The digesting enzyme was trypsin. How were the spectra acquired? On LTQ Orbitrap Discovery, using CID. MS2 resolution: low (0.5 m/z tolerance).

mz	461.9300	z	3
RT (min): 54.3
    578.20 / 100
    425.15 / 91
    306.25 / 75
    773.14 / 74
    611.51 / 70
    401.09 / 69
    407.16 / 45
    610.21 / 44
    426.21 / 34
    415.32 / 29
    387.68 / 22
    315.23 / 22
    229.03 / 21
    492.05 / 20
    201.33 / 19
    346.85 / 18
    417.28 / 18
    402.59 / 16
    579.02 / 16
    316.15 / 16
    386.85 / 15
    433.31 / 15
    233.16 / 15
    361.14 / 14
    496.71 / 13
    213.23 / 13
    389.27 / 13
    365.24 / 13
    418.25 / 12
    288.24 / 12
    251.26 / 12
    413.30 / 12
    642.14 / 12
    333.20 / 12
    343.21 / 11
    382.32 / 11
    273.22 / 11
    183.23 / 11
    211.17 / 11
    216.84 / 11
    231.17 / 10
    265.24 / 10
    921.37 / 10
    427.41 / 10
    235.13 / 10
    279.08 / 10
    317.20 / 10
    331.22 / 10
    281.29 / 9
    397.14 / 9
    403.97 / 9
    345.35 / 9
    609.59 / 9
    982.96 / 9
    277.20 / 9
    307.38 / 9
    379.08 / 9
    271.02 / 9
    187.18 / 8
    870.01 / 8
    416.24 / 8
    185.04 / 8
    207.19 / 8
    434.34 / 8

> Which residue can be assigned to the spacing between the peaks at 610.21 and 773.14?
The two peaks differ by 162.93; this matches tyrosine (Y), residue mass 163.06.

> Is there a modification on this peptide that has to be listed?
No, there is none to report.

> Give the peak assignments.
229.03: b2 | 288.24: y2 | 306.25: y5²⁺ | 401.09: y3 | 496.71: y8²⁺ | 578.20: y9²⁺ | 610.21: b5 | 611.51: y5 | 773.14: b6 | 921.37: y7

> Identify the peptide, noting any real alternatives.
{"DLYAFYPLLIR": "99%"}

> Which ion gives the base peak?
Ion y9²⁺ is the peak at m/z 578.20: the last 9 residues (YAFYPLLIR), charge 2+.

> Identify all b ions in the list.
b2, b5 and b6.

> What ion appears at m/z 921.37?
The peak at m/z 921.37 is assigned to y7, which represents the last 7 residues (FYPLLIR), charge 1+.

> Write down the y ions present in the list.
y2, y3, y5, y7, y8 and y9.